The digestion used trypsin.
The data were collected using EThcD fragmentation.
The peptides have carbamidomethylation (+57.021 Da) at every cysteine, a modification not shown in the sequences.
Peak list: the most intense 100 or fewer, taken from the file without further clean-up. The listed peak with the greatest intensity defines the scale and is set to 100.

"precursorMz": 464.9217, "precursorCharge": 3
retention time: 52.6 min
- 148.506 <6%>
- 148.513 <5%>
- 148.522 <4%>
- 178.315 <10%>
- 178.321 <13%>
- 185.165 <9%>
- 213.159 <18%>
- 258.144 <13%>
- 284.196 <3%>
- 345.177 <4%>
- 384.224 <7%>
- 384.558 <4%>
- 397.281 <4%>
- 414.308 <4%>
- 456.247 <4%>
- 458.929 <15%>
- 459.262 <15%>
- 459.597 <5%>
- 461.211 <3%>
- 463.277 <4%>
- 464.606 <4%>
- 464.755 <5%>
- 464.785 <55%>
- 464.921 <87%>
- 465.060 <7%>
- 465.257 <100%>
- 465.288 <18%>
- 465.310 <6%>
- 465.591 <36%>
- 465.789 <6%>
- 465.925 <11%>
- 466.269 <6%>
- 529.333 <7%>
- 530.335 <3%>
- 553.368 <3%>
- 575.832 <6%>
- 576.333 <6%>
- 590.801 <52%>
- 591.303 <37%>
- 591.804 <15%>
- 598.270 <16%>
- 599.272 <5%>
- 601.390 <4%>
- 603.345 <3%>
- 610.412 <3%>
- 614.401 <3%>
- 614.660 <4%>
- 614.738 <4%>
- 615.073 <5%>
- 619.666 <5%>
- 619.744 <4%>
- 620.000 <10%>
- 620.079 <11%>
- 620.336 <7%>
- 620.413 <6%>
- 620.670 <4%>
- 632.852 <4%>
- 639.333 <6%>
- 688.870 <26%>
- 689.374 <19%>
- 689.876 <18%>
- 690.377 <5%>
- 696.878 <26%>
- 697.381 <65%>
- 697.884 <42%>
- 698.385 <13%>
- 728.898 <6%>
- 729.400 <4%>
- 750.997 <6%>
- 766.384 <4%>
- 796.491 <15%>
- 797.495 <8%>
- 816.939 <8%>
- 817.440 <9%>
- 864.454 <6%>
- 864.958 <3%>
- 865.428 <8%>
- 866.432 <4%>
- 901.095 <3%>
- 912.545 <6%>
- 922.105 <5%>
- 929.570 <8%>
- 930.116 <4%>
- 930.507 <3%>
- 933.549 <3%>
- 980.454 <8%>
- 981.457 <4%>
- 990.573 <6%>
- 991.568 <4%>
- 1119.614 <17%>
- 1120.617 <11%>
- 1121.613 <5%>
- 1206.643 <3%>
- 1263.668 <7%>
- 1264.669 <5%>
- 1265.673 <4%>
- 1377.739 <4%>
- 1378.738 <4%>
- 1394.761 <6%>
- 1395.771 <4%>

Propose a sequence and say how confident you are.
VIALDLPGHGESGK
Estimated probability: 0.99

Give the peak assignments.
590.80 y12^2; 461.21 z5; 598.27 z6; 865.43 z9; 980.45 z10; 639.33 z13^2; 213.16 b2; 284.20 b3; 397.28 b4; 414.31 c4; 529.33 c5; 796.49 c8; 933.55 c9; 990.57 c10; 1119.61 c11; 1206.64 c12; 1263.67 c13; 866.43 z9+H; 981.46 z10+H; 185.17 a2; 464.92 prec^3; 696.88 prec^2; 465.26 prec^3 iso1; 465.59 prec^3 iso2; 465.93 prec^3 iso3; 530.34 c5 iso1; 591.30 y12^2 iso1; 591.80 y12^2 iso2; 599.27 z6 iso1; 797.50 c8 iso1; 991.57 c10 iso1; 1120.62 c11 iso1; 1121.61 c11 iso2; 1264.67 c13 iso1; 1265.67 c13 iso2

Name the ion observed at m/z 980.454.
Ion: z10. m/z: 980.454. Corresponds to the last 10 residues (DLPGHGESGK), charge 1+.

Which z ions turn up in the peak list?
z5, z6, z9, z10 and z13.